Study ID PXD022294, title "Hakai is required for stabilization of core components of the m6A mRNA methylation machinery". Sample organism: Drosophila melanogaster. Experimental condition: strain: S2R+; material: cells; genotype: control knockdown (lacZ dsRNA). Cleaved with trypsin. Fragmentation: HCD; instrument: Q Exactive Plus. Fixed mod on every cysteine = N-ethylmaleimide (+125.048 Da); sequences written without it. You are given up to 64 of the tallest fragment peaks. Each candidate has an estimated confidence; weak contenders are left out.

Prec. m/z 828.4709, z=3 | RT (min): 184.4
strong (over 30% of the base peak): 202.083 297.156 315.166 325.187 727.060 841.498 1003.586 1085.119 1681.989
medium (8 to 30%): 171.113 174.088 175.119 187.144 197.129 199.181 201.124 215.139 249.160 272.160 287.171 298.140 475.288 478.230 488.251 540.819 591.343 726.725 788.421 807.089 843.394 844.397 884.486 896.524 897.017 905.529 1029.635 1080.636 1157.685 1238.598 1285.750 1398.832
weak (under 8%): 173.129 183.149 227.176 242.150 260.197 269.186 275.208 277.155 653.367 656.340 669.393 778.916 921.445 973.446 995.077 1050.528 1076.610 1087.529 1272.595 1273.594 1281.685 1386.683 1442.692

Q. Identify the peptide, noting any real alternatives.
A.
1. NSIYPVQPSVIQQTQVLLAEKK, probability 0.99

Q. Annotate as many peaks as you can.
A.
1003.59 y18^2+
315.17 b3
1085.12 y19^2+
1681.99 y15
841.50 y15^2+
297.16 b3-H2O
325.19 int. PVQ
202.08 b2
897.02 y16-NH3^2+
896.52 y16-H2O^2+
488.25 int. YPVQ
1285.75 y11
249.16 int. IY-CO
1398.83 y12
475.29 y4
201.12 int. SI
1029.64 y9
905.53 y16^2+
197.13 int. PV
478.23 b4
199.18 int. LL-CO
1157.69 y10
287.17 a3
174.09 a2
298.14 b3-NH3
995.08 y18-NH3^2+
275.21 y2
277.16 int. IY
227.18 int. LL
1076.61 y19-NH3^2+
173.13 int. SI-CO
242.15 int. IQ
653.37 int. PSVIQQ
656.34 b6-H2O

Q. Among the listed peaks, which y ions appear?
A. y2, y4, y9, y10, y11, y12, y15, y16, y18 and y19.

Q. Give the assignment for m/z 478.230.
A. At m/z 478.230: b4, corresponding to the first 4 residues (NSIY), charge 1+.